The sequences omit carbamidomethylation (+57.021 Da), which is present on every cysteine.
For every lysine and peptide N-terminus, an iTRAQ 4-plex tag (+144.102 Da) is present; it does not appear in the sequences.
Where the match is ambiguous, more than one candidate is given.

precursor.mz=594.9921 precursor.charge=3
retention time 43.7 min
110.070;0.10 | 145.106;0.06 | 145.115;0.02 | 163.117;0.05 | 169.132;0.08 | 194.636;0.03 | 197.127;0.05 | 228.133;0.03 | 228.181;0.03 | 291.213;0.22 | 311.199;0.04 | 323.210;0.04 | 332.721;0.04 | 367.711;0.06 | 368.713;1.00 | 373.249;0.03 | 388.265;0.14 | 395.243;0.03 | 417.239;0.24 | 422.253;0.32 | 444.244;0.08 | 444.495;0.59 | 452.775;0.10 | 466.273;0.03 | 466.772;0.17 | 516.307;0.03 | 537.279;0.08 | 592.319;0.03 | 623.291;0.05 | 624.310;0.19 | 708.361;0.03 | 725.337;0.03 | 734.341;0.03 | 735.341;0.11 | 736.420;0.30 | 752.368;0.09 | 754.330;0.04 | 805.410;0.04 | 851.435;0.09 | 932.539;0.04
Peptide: KFGDPVVQSDMK
How sure: 99%
Other contenders: none
Modifications: only the fixed ones | Species: Homo sapiens | Precursor neutral mass: 1781.954 Da
Identified fragments: {"b4 2+": 368.713, "y2": 422.253, "b4": 736.420, "b5 2+": 417.239, "y1": 291.213, "y4": 624.310, "b6 2+": 466.772, "y5-NH3": 735.341, "y5": 752.368, "y6": 851.435, "internal PV-CO": 169.132, "y3": 537.279, "cleaved tag": 145.106, "internal PV": 197.127, "b3 2+": 311.199, "b6": 932.539, "b7 2+": 516.307, "internal VQ": 228.133}

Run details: Sampled organism(s): Homo sapiens. Conditions of this sample: strain: HCT116; material: cells; health: colorectal cancer; itraq mix: metastatic clone (116, 117) vs non-metastatic parent clone (114, 115). Peptides were produced with trypsin as the protease. Acquisition was done on LTQ Orbitrap Velos.